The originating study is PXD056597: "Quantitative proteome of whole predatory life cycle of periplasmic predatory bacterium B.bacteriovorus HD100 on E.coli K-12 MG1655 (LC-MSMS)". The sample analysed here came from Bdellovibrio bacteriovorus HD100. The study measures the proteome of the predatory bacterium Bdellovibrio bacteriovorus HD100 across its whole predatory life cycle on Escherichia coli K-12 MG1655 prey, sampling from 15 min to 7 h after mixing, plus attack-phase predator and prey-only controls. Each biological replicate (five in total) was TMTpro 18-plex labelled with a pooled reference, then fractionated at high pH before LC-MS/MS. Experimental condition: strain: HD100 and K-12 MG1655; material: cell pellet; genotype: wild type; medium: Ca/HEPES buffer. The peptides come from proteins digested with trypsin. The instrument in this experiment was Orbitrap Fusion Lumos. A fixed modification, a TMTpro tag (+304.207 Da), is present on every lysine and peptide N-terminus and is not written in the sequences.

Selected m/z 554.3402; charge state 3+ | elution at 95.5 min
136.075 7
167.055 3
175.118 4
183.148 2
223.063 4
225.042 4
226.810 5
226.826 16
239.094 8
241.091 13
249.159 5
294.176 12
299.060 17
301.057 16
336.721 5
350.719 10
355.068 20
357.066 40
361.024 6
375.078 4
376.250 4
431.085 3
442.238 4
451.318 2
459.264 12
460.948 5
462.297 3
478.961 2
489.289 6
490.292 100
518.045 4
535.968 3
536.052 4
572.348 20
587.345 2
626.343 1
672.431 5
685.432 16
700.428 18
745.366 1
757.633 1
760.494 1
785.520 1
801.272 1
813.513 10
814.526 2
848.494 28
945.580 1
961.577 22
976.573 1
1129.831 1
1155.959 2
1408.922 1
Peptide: ANPLLYLINGLR, probability 0.99
Modified residues: only the fixed ones | Monoisotopic mass: 1659.9997 Da | Matched intensity: 53% | Bond coverage: 9 of 11 | Source protein: Transport permease protein (yadH, Q6ML89) | Neutral mass: 1659.999 Da
Peak labels: 175.118 y(1) +R, 459.264 y(4) +NGL, 572.348 y(5) +I, 685.432 y(6) +L, 848.494 y(7) +Y, 961.577 y(8) +L, 376.250 b(1) +A, 490.292 b(2) +N, 587.345 b(3) +P, 700.428 b(4) +L, 813.513 b(5) +L, 976.573 b(6) +Y, 442.238 y(4)-NH3, 462.297 a(2), 672.431 a(4), 785.520 a(5), 136.075 immonium Y